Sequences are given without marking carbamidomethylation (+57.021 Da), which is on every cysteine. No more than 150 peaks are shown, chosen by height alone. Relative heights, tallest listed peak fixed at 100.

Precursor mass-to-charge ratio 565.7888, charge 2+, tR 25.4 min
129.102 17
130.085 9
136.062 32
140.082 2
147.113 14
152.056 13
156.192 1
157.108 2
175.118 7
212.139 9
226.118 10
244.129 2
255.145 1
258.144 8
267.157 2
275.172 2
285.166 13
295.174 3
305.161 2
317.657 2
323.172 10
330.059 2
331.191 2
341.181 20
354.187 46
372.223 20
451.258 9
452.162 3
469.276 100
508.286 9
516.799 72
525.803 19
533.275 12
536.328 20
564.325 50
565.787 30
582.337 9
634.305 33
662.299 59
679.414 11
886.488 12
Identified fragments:
- 147.11: y_1 +K
- 275.17: y_2 +Q
- 372.22: y_3 +P
- 469.28: y_4 +P
- 679.41: y_6 +PL
- 285.17: b_2 +RQ
- 452.16: b_3 +S[Phospho]
- 662.30: b_5 +PL
- 129.10: y_1-18
- 130.09: y_1-17
- 258.14: y_2-17
- 267.16: b_2-18
- 354.19: b_3-98
- 331.19: b_6-98^2+
- 886.49: b_8-98
- 634.31: a_5
- 516.80: p-98^2+
- 565.79: p^2+
- 226.12: internal PQ
- 323.17: internal PPQ
Putative peptide: RQS[Phospho]PLPPQK
Estimated probability: 0.99
Other possibilities: none
PTMs: phosphorylation on S3; Error: -1.3 ppm; Share of listed intensity explained: 68%; Bond coverage: 6 of 8; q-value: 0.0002; Source protein: Protein SET (SET, Q01105); Taxon: Homo sapiens

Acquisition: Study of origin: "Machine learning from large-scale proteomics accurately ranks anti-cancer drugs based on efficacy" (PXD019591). Organism(s): Homo sapiens. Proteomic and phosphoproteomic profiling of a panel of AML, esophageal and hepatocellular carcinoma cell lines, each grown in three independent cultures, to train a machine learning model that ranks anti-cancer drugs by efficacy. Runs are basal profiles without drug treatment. Recorded for this sample: material: cancer cell line. Peptides were generated by digestion with trypsin. The instrument used was Q Exactive Plus.